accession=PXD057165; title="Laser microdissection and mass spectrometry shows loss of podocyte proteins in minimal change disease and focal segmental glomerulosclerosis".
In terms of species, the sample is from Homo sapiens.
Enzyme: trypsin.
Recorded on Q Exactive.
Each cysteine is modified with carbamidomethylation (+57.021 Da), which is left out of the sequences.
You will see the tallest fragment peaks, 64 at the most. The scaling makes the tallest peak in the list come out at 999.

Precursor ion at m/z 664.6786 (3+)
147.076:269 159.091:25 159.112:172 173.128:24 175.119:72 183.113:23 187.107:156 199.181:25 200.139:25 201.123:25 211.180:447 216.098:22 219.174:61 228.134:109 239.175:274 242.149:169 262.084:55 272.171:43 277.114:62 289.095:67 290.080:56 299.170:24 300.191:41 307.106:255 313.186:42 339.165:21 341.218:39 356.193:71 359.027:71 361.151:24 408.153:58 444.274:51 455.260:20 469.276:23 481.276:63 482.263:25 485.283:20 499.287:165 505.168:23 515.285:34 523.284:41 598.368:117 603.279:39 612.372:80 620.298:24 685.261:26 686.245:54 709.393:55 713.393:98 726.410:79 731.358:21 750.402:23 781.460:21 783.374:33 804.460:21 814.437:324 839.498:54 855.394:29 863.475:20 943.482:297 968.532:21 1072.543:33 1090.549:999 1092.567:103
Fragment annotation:
147.08 y1
159.11 a2
187.11 b2
289.10 y2-H2O
290.08 y2-NH3
299.17 int. AIN
300.19 b3
307.11 y2
313.19 int. LQA
341.22 int. VLQ
356.19 int. NLQ
408.15 y3
455.26 int. NLQV
469.28 int. INLQ
481.28 b5-H2O
482.26 b5-NH3
499.29 b5
505.17 y4-NH3
612.37 b6
685.26 y5
709.39 b7-NH3
726.41 b7
839.50 b8
Peptide: SVLQAINLQVQIYNTCQ
Conf.: 0.99
Mods: only the fixed ones | Chemical formula: C86H142N24O28S | Calculated monoisotopic mass: 1991.0146 Da | Error: -0.3 ppm | Bonds covered: 10 of 16 | Residues whose order the peaks leave open: S1-V2, Q4-A5, Q9-I12, Y13-N14